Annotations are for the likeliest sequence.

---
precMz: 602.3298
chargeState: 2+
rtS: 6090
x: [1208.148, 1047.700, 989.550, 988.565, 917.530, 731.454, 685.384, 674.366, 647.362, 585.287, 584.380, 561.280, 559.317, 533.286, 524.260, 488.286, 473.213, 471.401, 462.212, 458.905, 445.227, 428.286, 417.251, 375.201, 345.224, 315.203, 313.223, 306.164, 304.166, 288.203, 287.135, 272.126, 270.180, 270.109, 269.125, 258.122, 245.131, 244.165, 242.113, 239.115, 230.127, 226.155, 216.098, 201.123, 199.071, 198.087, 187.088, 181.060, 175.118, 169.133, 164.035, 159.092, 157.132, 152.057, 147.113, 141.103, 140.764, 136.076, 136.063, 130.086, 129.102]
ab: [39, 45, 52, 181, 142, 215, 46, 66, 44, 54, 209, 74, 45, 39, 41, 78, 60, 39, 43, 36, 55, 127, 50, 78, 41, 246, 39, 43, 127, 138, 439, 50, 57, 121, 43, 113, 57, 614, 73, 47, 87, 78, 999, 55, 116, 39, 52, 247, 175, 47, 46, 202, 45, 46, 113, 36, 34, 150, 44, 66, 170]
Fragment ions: y1 +K (147.113); y2 +P (244.165); y3 +A (315.203); y4 +L (428.286); y6 +GV (584.380); y7 +F (731.454); y8 +W (917.530); y9 +A (988.565); b2 +SQ (216.098); b3 +A (287.135); b4 +W (473.213); y1-H2O (129.102); y1-NH3 (130.086); y2-H2O (226.155); b2-H2O (198.087); b2-NH3 (199.071); b3-H2O (269.125); b3-NH3 (270.109); int(AW-CO) (230.127); int(AW) (258.122); int(GVL) (270.180); int(FGV) (304.166); int(FGVL) (417.251); int(AWFG) (462.212); imm. W (159.092)
Putative IDs:
1. SQAWFGVLAPK: firm, 99%
Formula: C58H86N14O14
Monoisotopic mass: 1202.6448 Da
Explained intensity: 67%
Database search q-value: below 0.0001
Organism: Cupriavidus metallidurans
Neutral mass: 1202.645 Da
Stretches of unproven order: S1-Q2, G6-V7

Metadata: The sample originates from Cupriavidus metallidurans CH34. The proteins had been digested by trypsin. Setup: Orbitrap Exploris 480, HCD.